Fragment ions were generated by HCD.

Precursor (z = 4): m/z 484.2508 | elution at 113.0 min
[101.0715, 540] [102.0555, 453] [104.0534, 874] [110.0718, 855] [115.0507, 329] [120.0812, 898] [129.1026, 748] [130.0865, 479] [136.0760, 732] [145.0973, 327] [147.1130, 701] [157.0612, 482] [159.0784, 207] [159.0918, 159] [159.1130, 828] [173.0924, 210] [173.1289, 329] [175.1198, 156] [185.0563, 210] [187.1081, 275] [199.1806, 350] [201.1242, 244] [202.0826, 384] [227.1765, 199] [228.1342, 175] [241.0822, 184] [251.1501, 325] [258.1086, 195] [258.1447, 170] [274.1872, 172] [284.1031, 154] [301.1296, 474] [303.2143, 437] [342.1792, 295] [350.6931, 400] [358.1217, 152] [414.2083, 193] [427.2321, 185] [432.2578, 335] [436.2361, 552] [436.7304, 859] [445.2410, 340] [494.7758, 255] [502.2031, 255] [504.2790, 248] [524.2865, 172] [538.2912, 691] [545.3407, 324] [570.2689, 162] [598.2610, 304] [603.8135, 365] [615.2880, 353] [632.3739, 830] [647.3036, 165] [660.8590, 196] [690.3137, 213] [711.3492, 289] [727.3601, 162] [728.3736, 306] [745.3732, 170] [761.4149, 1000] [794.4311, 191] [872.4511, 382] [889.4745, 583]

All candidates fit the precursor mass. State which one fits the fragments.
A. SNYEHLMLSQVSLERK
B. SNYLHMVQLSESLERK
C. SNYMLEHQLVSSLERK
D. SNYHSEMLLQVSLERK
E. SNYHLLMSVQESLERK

E - SNYHLLMSVQESLERK. Per candidate, the matched b and y ions number 6 for A, 8 for B, 6 for C, 7 for D and 15 for E.

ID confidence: secure
Fragment ions: immonium Q at 101.0715, immonium E at 102.0555, immonium M at 104.0534, immonium H at 110.0718, y1-H2O at 129.1026, y1-NH3 at 130.0865, immonium Y at 136.0760, y1 at 147.1130, int SV-CO at 159.1130, int SL-CO at 173.1289, b2-NH3 at 185.0563, int SV at 187.1081, int LL-CO at 199.1806, int SL at 201.1242, b2 at 202.0826, int LL at 227.1765, int VQ at 228.1342, int HL at 251.1501, int QE at 258.1086, int YH at 301.1296, y2 at 303.2143, y3 at 432.2578, y7-H2O 2+ at 436.2361, y7-NH3 2+ at 436.7304, y7 2+ at 445.2410, y8 2+ at 494.7758, b4 at 502.2031, y9 2+ at 538.2912, y4 at 545.3407, b5-NH3 at 598.2610, y10 2+ at 603.8135, b5 at 615.2880, y5 at 632.3739, b6-NH3 at 711.3492, b6 at 728.3736, y6 at 761.4149, y7-NH3 at 872.4511, y7 at 889.4745